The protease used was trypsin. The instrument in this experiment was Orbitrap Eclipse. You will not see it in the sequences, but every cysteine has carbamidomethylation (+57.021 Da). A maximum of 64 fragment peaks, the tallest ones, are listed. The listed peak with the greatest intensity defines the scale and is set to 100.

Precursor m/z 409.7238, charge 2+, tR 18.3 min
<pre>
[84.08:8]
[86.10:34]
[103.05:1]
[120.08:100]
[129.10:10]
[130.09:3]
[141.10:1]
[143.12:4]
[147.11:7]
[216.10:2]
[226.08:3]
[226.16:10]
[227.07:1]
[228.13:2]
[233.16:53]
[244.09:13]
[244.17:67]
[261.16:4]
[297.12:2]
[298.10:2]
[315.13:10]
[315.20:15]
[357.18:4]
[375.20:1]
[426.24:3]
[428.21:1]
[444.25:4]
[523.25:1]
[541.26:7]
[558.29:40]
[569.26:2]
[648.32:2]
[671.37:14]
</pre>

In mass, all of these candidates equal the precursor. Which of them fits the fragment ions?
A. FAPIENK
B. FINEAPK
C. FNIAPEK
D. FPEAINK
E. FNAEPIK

Result: B, FINEAPK.

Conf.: confident, 99%
Labelled peaks: F immonium = 120.08, y(2) = 244.17, a(2) = 233.16, y(5) = 558.29, L/I immonium = 86.10, y(3) = 315.20, y(6) = 671.37, internal NE = 244.09, y(2)-H2O = 226.16, internal NEA = 315.13, y(1)-H2O = 129.10, K-NH3 immonium = 84.08, y(1) = 147.11, y(5)-NH3 = 541.26, y(4) = 444.25, b(2) = 261.16, internal INE = 357.18, y(1)-NH3 = 130.09, y(4)-H2O = 426.24, internal NE-H2O = 226.08, internal IN = 228.13, internal NE-CO = 216.10, internal NEA-H2O = 297.12, internal INEA = 428.21, b(3) = 375.20